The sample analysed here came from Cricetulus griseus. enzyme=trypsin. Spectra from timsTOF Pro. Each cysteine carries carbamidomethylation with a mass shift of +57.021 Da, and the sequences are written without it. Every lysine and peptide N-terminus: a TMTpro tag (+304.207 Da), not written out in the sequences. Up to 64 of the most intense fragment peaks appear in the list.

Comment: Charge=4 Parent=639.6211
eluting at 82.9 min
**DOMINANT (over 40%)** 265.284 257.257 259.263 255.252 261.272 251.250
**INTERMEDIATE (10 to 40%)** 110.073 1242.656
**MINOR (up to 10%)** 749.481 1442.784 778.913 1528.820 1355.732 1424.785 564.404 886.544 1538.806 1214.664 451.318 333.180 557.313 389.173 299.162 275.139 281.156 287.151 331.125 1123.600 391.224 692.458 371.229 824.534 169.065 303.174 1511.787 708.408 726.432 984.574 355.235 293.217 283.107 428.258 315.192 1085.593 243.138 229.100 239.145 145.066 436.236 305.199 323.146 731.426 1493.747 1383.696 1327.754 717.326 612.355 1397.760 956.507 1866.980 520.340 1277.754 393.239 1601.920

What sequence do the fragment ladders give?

In neutral form, the 4+ precursor at m/z 639.6211 has a mass of 2554.455 Da.

The y ions, taken from the C-terminus, build up from water plus a proton (19.018):
y1 451.318: +432.300 = K(+304.21)
y2 564.404: +113.086 = L/I
y3 692.458: +128.054 = Q
y4 749.481: +57.023 = G
y5 886.544: +137.063 = H
From the last y ion up to MH+: 1668.92 = a gap, not read here

Starting from a proton (1.007), the b series reads from the N-terminus:
b2 824.534: +823.527 = tentatively K(+304.21) + S, after taking off the terminal +304.21, order unknown
b3 984.574: +160.040 = C(+57.02)
b5 1242.656: +258.082 = possibly E + E
b6 1355.732: +113.076 = L/I

Between the cleavages of b 1355.732 and y 886.544, by the precursor mass: 314.19 = a gap, not read here

These singly charged ions give only part of the sequence: <823.527>C<258.082>L<314.19>HGQLK. Leu and Ile weigh the same, so both are written L.

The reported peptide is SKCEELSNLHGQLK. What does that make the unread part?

823.527: [+304.2071]-SK[+304.2071], 823.541 by calculation
258.082: EE, 258.085 by calculation
314.19: SNL, 314.159 by calculation
Peptide mass: 2554.436 Da (calculated).

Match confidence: highly likely
Annotated peaks: y1 +K at 451.318, y2 +L at 564.404, y3 +Q at 692.458, y4 +G at 749.481, y5 +H at 886.544, b2 +SK at 824.534, b3 +C at 984.574, b4++ +E at 557.313, b5 +E at 1242.656, b6 +L at 1355.732, b7 +S at 1442.784, b8++ +N at 778.913, b7-H2O at 1424.785, b8-H2O at 1538.806, a5 at 1214.664, a6 at 1327.754, imm H at 110.073